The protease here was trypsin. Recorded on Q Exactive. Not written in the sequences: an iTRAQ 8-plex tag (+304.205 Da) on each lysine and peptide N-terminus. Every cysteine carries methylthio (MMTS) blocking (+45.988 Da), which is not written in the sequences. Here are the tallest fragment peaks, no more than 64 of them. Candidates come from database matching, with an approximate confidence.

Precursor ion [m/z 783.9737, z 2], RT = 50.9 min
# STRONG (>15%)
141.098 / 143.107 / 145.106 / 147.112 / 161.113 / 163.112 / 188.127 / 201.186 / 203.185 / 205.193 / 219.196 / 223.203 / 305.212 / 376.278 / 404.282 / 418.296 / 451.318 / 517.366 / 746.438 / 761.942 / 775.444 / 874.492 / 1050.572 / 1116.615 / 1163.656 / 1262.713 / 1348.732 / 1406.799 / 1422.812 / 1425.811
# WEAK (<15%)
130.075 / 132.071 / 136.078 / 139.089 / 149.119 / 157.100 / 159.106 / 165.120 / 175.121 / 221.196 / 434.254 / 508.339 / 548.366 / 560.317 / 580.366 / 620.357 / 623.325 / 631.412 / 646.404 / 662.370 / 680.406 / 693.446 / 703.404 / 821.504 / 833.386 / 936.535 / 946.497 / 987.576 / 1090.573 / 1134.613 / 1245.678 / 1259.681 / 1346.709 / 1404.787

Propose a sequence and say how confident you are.
VINDQLEK
Estimated probability: 90%

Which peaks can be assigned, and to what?
404.282  b1
451.318  y1
305.212  whole tag
775.444  p-NH3++
517.366  b2
1163.656  y7
746.438  b4
1116.615  b7
1050.572  y6
874.492  b5
821.504  y4
987.576  b6
693.446  y3
580.366  y2
631.412  b3
936.535  y5

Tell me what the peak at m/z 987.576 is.
m/z 987.576 is labelled b6, which refers to the first 6 residues (VINDQL), charge 1+.

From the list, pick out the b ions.
b1, b2, b3, b4, b5, b6 and b7.